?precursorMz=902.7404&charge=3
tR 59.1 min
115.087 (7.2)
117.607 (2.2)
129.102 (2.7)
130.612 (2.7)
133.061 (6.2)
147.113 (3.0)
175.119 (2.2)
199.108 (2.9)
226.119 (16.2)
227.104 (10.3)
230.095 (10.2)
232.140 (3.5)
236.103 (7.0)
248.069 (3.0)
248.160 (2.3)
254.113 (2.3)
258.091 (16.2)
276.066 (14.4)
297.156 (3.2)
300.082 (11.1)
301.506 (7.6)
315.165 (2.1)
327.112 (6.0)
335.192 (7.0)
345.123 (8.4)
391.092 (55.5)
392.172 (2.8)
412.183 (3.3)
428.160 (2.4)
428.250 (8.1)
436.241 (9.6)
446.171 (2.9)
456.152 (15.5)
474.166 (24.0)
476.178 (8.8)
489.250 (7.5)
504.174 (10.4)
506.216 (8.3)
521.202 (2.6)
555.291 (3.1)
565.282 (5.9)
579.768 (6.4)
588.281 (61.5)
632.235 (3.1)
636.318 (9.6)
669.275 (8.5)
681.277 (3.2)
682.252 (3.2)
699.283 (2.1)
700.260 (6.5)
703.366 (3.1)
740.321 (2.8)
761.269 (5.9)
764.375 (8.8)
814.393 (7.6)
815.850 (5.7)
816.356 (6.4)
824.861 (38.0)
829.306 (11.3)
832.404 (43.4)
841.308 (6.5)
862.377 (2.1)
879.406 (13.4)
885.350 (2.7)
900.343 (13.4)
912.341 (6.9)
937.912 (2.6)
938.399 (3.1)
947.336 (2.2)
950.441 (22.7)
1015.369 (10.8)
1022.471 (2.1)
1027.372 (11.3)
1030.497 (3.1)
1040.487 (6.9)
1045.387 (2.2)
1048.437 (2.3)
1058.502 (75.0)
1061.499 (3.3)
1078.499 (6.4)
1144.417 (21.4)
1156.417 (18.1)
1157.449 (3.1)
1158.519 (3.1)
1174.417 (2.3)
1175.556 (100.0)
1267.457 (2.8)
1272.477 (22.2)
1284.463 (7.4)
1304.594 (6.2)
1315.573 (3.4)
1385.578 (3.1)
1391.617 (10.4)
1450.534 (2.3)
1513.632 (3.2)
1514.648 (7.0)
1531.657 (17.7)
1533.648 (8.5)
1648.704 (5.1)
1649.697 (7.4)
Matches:
#1 KADISTSEPEPC(cam)SEPQADQAETSTK 0.99
Formula: C109H176N30O48S
Intensity explained: 64%
Backbone bonds with an ion: 18 of 24
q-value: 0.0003
Protein match: WD repeat-containing protein 91 (WDR91, Q5ZLL7)
Residues: 359-383
Protein's organism: Gallus gallus
Peaks accounted for: 129.102 y1-H2O | 147.113 y1 | 199.108 int. EP-CO | 226.119 int. PQ | 227.104 int. EP | 230.095 int. PC(cam)-CO | 248.069 int. C(cam)S | 248.160 y2 | 258.091 int. PC(cam) | 297.156 b3-H2O | 315.165 b3 | 327.112 int. PC(cam)S-H2O | 335.192 y3 | 345.123 int. PC(cam)S | 412.183 int. PQAD | 428.250 b4 | 436.241 y4 | 474.166 int. EPC(cam)S | 565.282 y5 | 579.768 y11-NH3^2 | 588.281 y11^2 | 636.318 y6 | 700.260 int. PEPC(cam)SE | 703.366 b7 | 764.375 y7 | 814.393 b8-H2O | 815.850 y15-H2O^2 | 816.356 y15-NH3^2 | 824.861 y15^2 | 832.404 b8 | 862.377 y8-NH3 | 879.406 y8 | 937.912 y17^2 | 950.441 y9 | 1030.497 a10 | 1040.487 b10-H2O | 1058.502 b10 | 1078.499 y10 | 1158.519 y11-NH3 | 1175.556 y11 | 1304.594 y12 | 1315.573 b12 | 1385.578 b13-NH3 | 1391.617 y13 | 1513.632 b14-H2O | 1514.648 b14-NH3 | 1531.657 b14 | 1533.648 y14-H2O | 1648.704 y15 | 1649.697 y15 iso1

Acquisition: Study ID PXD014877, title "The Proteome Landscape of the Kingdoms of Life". Experimental condition: organism: Gallus gallus; fraction: high-pH fraction 7. Peptides were produced with trypsin as the protease. Instrument: Q Exactive, HCD.